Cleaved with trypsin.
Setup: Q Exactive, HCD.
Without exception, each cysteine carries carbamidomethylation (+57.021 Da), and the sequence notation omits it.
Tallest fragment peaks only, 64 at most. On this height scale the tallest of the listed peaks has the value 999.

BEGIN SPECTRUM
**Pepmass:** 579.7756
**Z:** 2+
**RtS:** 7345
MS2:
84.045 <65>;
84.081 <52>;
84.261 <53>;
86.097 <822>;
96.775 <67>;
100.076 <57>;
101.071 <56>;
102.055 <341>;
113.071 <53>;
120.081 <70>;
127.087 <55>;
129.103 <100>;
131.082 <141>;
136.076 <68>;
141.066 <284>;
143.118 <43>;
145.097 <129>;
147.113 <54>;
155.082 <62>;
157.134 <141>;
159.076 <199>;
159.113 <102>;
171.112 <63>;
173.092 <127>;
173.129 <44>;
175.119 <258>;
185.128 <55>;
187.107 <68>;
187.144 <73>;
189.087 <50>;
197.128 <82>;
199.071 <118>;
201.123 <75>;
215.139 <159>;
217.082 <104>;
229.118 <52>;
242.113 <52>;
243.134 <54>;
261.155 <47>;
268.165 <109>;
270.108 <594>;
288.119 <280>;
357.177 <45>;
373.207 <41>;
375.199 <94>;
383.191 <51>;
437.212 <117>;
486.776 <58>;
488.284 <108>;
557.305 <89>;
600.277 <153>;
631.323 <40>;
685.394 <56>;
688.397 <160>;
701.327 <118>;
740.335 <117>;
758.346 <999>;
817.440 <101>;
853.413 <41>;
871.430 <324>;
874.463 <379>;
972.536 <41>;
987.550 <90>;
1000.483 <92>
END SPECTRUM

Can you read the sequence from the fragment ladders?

The precursor sits at m/z 579.7756 with charge 2+, so the neutral mass is 1157.537 Da.

For the y series, read from the C-terminus and start from water plus a proton (19.018):
y1 175.119: +156.101 = R
y3 437.212: +262.093 = a gap that may be D + F, or M + M (this step gives no order)
y4 600.277: +163.065 = Y
y5 701.327: +101.050 = T
y6 758.346: +57.019 = G
y7 871.430: +113.084 = L/I
Taking the last y ion from MH+ leaves 287.11 = a gap that may be T + W (this step gives no order)

The b ions, taken from the N-terminus, build up from a proton (1.007):
b2 159.076: +158.069 = a gap that may be A + S, or G + T (this step gives no order)
b3 288.119: +129.043 = E

From these steps alone: [158.069]ELGTY[262.093]R. Each L may be isoleucine.

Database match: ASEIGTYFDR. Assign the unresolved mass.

158.069: AS, 158.069 by calculation
262.093: FD, 262.095 by calculation
The peptide's calculated mass is 1157.535 Da.

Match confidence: firm
Annotated peaks: y1 175.119, y3 437.212, y4 600.277, y5 701.327, y6 758.346, y7 871.430, b2 159.076, b3 288.119, y6-H2O 740.335, y7-H2O 853.413, b2-H2O 141.066, b3-H2O 270.108, b4-H2O 383.191, a2 131.082, internal-IG-CO 143.118, internal-IG 171.112, internal-SE-CO 189.087, internal-SE-H2O 199.071, internal-EI-CO 215.139, internal-SE 217.082, internal-EI 243.134, immonium E-H2O 84.045, immonium L/I 86.097, immonium E 102.055, immonium F 120.081, immonium Y 136.076